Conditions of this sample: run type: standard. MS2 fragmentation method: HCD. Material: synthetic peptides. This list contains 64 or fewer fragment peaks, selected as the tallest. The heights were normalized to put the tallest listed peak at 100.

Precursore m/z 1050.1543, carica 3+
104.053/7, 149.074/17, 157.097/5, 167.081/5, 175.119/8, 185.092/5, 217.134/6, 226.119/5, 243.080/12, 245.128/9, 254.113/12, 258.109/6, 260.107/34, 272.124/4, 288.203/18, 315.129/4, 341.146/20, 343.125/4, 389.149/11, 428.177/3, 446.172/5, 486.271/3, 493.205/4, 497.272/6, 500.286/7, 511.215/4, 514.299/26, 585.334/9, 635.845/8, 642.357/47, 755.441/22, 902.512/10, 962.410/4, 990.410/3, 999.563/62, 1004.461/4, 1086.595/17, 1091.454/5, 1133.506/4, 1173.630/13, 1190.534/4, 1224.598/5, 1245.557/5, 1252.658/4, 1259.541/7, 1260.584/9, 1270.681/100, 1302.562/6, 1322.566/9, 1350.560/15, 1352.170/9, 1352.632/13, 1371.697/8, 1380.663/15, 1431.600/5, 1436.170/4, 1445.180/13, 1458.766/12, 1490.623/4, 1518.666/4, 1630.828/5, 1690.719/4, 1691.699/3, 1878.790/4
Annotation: 104.053 [immonium M], 157.097 [internal PS-CO], 167.081 [internal PS-H2O], 175.119 [y1], 185.092 [internal PS], 217.134 [internal PF-CO], 226.119 [internal PAG], 243.080 [b2-NH3], 245.128 [internal PF], 254.113 [internal PSS-H2O], 258.109 [internal QE], 260.107 [b2], 272.124 [internal PSS], 288.203 [y2], 315.129 [internal QEG], 341.146 [internal PAGD], 389.149 [b3], 428.177 [internal PAGDS], 446.172 [b4], 486.271 [internal PFLGA], 497.272 [y4-NH3], 500.286 [y9++], 514.299 [y4], 585.334 [y5], 635.845 [y12++], 642.357 [y6], 755.441 [y7], 902.512 [y8], 999.563 [y9], 1004.461 [b9], 1086.595 [y10], 1133.506 [b10], 1173.630 [y11], 1190.534 [b11], 1224.598 [y23++], 1245.557 [b24-NH3++], 1252.658 [y12-H2O], 1270.681 [y12], 1322.566 [a12], 1350.560 [b12], 1380.663 [y27++], 1436.170 [y28-H2O++], 1445.180 [y28++], 1458.766 [y14], 1518.666 [b14], 1630.828 [y16], 1690.719 [b16], 1878.790 [b18]
Best hit: MQEGPSAFREGC[+57.0215]PAGDSTPSSPFLGAPELR, 99%
Chemical formula: C134H206N38O46S2 | Matched intensity: 85% | Bonds covered: 21 of 29 | Precursor neutral mass: 3147.441 Da